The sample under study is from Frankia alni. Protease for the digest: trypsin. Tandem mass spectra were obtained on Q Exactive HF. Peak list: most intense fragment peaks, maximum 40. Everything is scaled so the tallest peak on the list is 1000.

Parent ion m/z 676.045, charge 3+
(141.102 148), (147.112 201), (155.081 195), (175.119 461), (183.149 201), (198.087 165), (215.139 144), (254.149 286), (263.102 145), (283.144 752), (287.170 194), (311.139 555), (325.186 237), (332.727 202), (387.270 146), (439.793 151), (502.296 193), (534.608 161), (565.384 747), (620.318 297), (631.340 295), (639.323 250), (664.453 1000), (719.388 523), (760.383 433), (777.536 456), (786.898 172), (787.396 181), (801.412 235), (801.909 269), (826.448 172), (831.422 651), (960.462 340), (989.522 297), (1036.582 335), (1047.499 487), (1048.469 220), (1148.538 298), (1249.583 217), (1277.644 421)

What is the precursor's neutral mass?
2025.113 Da, obtained as 3 × (m/z − 1.00728).

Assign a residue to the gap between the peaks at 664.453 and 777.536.
Observed 113.083, residue mass 113.084, matched to leucine or isoleucine (L/I).

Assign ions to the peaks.
* 175.119 = y1 +R
* 387.270 = y3 +VL
* 502.296 = y4 +D
* 631.340 = y5 +E
* 760.383 = y6 +E
* 831.422 = y7 +A
* 960.462 = y8 +E
* 1047.499 = y9 +S
* 1148.538 = y10 +T
* 1249.583 = y11 +T
* 565.384 = b5
* 664.453 = b6 +V
* 332.727 = b6^2+
* 777.536 = b7 +L
* 439.793 = b8^2+ +T
* 215.139 = int. LT

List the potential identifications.
RIPVVVLTTSEAEEDVLR 99%